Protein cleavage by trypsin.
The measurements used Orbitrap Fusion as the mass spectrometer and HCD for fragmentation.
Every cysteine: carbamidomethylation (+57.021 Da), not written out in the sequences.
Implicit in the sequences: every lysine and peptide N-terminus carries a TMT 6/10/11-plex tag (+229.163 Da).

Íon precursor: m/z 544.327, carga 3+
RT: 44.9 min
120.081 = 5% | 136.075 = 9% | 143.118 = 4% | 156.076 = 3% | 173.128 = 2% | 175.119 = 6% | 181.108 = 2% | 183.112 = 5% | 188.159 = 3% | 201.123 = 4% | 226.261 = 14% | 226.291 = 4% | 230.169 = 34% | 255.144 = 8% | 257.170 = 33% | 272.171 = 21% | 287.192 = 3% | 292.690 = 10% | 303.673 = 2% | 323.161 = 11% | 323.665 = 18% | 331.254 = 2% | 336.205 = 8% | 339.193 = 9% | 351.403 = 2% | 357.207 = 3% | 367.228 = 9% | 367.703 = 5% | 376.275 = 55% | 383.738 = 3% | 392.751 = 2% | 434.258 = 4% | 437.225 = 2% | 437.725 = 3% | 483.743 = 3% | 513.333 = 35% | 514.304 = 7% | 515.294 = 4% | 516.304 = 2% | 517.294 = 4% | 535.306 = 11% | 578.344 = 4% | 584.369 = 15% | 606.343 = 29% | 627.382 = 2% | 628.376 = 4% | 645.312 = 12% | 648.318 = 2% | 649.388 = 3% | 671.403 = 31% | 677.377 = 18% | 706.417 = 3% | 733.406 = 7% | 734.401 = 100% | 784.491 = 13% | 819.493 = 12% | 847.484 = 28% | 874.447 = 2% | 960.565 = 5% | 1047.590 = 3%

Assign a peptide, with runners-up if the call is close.
GFTAAGILSAHK (confident)

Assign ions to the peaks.
m/z 120.081: Imm-F
m/z 173.128: int(LS-CO)
m/z 183.112: int(LS-H2O)
m/z 201.123: int(LS)
m/z 230.169: cleaved tag
m/z 257.170: y(2)++
m/z 287.192: b(1)
m/z 292.690: y(3)++
m/z 336.205: y(4)++
m/z 376.275: y(1)
m/z 383.738: y(5)-H2O++
m/z 392.751: y(5)++
m/z 434.258: b(2)
m/z 513.333: y(2)
m/z 517.294: b(3)-H2O
m/z 535.306: b(3)
m/z 578.344: a(4)
m/z 584.369: y(3)
m/z 606.343: b(4)
m/z 649.388: a(5)
m/z 671.403: y(4)
m/z 677.377: b(5)
m/z 734.401: b(6)
m/z 784.491: y(5)
m/z 819.493: a(7)
m/z 847.484: b(7)
m/z 960.565: b(8)
m/z 1047.590: b(9)

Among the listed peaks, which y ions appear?
y1, y2, y3, y4 and y5.